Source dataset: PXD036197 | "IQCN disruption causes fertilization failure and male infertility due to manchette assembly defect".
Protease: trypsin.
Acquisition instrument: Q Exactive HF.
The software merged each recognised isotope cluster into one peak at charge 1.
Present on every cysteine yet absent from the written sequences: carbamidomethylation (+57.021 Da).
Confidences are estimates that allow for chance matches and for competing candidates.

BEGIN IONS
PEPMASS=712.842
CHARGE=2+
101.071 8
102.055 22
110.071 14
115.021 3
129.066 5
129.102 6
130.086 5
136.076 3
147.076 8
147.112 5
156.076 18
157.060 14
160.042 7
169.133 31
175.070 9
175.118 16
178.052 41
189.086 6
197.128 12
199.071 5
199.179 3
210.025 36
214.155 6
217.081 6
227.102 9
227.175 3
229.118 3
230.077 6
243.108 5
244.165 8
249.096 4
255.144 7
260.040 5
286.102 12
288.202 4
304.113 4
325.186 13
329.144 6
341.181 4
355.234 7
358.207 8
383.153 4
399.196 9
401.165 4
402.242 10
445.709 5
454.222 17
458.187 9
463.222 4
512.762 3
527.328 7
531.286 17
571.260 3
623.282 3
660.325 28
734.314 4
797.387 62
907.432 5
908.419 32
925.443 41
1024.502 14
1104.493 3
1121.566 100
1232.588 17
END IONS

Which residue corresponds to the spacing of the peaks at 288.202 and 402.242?
The two peaks differ by 114.040; this matches asparagine (N), residue mass 114.043.

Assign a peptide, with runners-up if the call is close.
1. SSEPVQHEENIR, 99%

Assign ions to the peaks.
- y1 +R, 175.12
- y2 +I, 288.20
- y3 +N, 402.24
- y4 +E, 531.29
- y5 +E, 660.33
- y6 +H, 797.39
- y6^2+, 399.20
- y7 +Q, 925.44
- y7^2+, 463.22
- y8 +V, 1024.50
- y8^2+, 512.76
- y9 +P, 1121.57
- b2 +SS, 175.07
- b3 +E, 304.11
- b4 +P, 401.17
- y7-H2O, 907.43
- y7-NH3, 908.42
- y7-H2O^2+, 454.22
- y10-H2O, 1232.59
- b2-H2O, 157.06
- b3-H2O, 286.10
- b4-H2O, 383.15
- a2, 147.08
- internal PV-CO, 169.13
- internal SE-CO, 189.09
- internal PV, 197.13
- internal SE-H2O, 199.07
- internal SE, 217.08
- internal EP, 227.10
- internal PVQ, 325.19
- imm(Q), 101.07
- imm(E), 102.06
- imm(H), 110.07

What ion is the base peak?
It is y9 at m/z 1121.566: the last 9 residues (PVQHEENIR), charge 1+.